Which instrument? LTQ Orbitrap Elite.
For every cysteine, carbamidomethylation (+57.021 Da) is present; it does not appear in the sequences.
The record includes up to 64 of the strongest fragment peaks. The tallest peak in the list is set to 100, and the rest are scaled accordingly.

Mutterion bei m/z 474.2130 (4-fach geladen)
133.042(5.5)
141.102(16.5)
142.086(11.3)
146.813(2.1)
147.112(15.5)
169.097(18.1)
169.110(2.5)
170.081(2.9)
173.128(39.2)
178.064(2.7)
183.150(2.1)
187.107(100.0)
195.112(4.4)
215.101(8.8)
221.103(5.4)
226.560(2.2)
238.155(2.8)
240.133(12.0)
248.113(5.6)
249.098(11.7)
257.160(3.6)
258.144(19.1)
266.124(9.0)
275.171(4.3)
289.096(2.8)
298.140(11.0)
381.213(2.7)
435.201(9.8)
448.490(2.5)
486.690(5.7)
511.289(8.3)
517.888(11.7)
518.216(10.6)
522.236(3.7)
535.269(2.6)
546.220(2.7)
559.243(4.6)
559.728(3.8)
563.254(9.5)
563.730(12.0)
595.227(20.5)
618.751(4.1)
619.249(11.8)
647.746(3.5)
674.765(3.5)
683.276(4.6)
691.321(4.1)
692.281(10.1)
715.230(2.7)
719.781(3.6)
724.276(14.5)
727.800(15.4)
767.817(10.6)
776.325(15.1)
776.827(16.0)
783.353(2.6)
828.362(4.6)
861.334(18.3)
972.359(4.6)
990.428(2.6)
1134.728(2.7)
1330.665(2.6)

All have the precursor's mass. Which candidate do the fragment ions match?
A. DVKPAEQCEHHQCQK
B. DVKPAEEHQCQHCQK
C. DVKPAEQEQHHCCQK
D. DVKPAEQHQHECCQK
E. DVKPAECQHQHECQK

Best fit: D
b and y ions matched: 11 for A, 10 for B, 11 for C, 13 for D and 9 for E.

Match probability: 0.99
Marked peaks:
133.042: imm C(cam)
141.102: internal-PA-CO
147.112: y1
169.097: internal-PA
187.107: a2
215.101: b2
257.160: y2-H2O
258.144: y2-NH3
266.124: internal-QH
275.171: y2
289.096: internal-CQ
298.140: internal-PAE
435.201: y3
486.690: y7-NH3++
511.289: b5
517.888: y12+++
518.216: y12+++ 13C
563.254: internal-PAEQH
563.730: y8++
595.227: y4
618.751: y9-H2O++
619.249: y9-NH3++
683.276: y10-H2O++
691.321: internal-PAEQHQ
692.281: y10++
724.276: y5
727.800: y11++
767.817: y12-NH3++
776.325: y12++
776.827: y12++ 13C
861.334: y6
972.359: y7-NH3